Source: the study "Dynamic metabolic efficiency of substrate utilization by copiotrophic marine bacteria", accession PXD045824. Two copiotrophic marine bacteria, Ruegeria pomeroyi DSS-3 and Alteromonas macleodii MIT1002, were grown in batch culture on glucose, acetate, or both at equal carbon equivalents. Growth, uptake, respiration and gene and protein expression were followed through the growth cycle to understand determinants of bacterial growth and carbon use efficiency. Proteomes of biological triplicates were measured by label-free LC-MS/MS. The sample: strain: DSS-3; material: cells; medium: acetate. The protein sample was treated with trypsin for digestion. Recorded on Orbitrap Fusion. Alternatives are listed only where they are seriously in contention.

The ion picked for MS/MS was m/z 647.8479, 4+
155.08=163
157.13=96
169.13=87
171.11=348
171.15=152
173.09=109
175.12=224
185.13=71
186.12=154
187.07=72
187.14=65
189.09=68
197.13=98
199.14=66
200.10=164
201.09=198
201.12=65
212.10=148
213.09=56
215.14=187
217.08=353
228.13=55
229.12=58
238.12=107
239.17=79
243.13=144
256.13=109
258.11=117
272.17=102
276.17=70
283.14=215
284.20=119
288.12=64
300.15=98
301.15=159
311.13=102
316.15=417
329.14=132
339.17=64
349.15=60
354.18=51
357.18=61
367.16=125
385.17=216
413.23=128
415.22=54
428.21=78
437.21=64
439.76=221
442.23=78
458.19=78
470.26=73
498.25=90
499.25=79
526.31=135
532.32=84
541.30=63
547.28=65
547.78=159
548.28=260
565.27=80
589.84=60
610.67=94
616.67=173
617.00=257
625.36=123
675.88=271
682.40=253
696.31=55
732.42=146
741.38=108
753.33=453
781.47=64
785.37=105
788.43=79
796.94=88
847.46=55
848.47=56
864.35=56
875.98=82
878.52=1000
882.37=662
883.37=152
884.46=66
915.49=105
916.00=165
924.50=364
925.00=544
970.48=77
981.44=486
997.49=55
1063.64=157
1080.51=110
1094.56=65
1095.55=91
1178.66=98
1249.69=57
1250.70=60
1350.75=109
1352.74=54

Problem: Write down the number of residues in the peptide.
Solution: 26 residues long.

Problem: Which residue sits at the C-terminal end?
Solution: Arginine, i.e. R.

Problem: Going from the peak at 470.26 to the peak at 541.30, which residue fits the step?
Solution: The two peaks differ by 71.04; this matches alanine (A), residue mass 71.04.

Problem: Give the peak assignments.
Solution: 175.12 -> y1 +R, 276.17 -> y2 +T, 413.23 -> y3 +H, 526.31 -> y4 +L, 682.40 -> y6 +GV, 781.47 -> y7 +V, 878.52 -> y8 +P, 439.76 -> y8(2+), 1063.64 -> y10 +GK, 532.32 -> y10(2+), 1178.66 -> y11 +D, 589.84 -> y11(2+), 1249.69 -> y12 +A, 625.36 -> y12(2+), 1350.75 -> y13 +T, 675.88 -> y13(2+), 732.42 -> y14(2+) +I, 796.94 -> y15(2+) +E, 847.46 -> y16(2+) +T, 875.98 -> y17(2+) +G, 924.50 -> y18(2+) +P, 616.67 -> y18(3+), 171.11 -> b2 +VA, 284.20 -> b3 +I, 470.26 -> b5 +EG, 541.30 -> b6 +A, 741.38 -> b8 +AE, 788.43 -> y15-NH3(2+), 915.49 -> y18-H2O(2+), 200.10 -> internal GAA, 238.12 -> internal PGT-H2O, 256.13 -> internal PGT, 258.11 -> internal EGA, 288.12 -> internal GTE, 300.15 -> internal IEG, 301.15 -> internal DGK, 329.14 -> internal EGAA, 385.17 -> internal EPGT, 415.22 -> internal EITA, 498.25 -> internal PGTEI, 617.00 -> y18(3+) M+1, 916.00 -> y18-H2O(2+) M+1, 925.00 -> y18(2+) M+1, 1250.70 -> y12 M+1

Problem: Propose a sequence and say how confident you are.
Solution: {"VAIEGAAEPGTEITADGKPVGVLHTR": "almost certain"}